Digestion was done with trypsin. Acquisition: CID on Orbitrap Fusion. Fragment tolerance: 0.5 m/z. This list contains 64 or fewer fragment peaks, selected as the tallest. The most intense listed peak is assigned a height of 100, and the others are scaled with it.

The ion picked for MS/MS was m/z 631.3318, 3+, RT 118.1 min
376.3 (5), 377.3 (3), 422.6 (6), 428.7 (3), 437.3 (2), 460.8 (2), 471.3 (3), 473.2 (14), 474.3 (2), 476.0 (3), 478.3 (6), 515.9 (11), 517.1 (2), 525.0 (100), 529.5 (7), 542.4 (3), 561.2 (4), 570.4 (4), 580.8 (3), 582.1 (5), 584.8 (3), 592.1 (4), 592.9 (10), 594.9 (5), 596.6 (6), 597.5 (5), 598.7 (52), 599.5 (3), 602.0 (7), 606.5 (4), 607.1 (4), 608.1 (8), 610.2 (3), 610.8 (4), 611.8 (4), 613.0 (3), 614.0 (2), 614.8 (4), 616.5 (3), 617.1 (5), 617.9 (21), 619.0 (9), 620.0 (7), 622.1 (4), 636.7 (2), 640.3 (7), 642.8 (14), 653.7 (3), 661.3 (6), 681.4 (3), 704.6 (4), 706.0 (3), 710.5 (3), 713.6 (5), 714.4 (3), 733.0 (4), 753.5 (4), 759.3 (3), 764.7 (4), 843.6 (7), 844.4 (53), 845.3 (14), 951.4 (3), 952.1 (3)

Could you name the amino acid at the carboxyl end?
K (lysine).

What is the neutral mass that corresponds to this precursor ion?
Taking the proton mass 1.00728 off the m/z and then multiplying by 3 gives 1890.974 Da.

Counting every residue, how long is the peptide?
Peptide length = 12 residues.

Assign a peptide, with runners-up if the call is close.
[TMT6plex]-LEDEQPPTLS[Phospho]PK[TMT6plex]
Confidence in the match: very high
Alternatives: none found

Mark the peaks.
ion	m/z
y1	376.3
y2	473.2
y3	640.3
y4	753.5
y6	951.4
y7++	525.0
b5	844.4
y7-H2O++	515.9
b9-H2O++	617.9
prec-H3PO4+++	598.7
y2 isotope	474.3
b5 isotope	845.3

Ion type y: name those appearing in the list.
y1, y2, y3, y4, y6 and y7.

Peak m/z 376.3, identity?
At m/z 376.3: y1, corresponding to the last residue (K), charge 1+.

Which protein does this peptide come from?
Calcium-activated potassium channel subunit alpha-1 (Kcnma1, Q08460), residues 702 to 713.